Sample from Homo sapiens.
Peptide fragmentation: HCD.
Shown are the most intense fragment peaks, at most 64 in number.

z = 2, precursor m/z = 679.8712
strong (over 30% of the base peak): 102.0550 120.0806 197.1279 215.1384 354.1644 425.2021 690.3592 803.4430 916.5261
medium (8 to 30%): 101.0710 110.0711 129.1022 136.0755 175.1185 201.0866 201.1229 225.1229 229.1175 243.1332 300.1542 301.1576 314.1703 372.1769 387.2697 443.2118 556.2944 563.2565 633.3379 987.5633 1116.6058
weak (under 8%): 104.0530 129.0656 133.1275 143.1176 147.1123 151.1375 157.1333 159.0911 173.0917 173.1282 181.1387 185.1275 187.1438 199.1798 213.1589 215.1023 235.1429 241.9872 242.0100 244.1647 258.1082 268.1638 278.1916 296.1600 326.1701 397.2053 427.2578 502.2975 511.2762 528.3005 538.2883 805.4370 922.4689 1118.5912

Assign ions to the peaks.
* 175.12 = y1+ +R
* 387.27 = y3+ +LV
* 502.30 = y4+ +D
* 633.34 = y5+ +M
* 690.36 = y6+ +G
* 803.44 = y7+ +L
* 916.53 = y8+ +L
* 987.56 = y9+ +A
* 1116.61 = y10+ +E
* 243.13 = b2+ +EI
* 372.18 = b3+ +E
* 443.21 = b4+ +A
* 556.29 = b5+ +L
* 225.12 = b2-H2O+
* 354.16 = b3-H2O+
* 425.20 = b4-H2O+
* 538.29 = b5-H2O+
* 102.06 = a1+
* 215.14 = a2+
* 528.30 = a5+
* 157.13 = AL-CO internal
* 173.09 = EA-CO internal
* 185.13 = AL internal
* 201.09 = EA internal
* 201.12 = DL-CO internal
* 213.16 = LV internal
* 229.12 = DL internal
* 296.16 = IEA-H2O internal
* 314.17 = IEA internal
* 104.05 = imm M

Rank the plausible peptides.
{"EIEALLGMDLVR": 0.99}

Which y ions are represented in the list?
y1, y3, y4, y5, y6, y7, y8, y9 and y10.

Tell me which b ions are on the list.
b2, b3, b4 and b5.

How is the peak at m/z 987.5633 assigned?
The peak at m/z 987.5633 is the ion y9+, which here means the last 9 residues (ALLGMDLVR), charge 1+.

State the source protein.
Secernin-1 (SCRN1, Q12765), residues 103 to 114.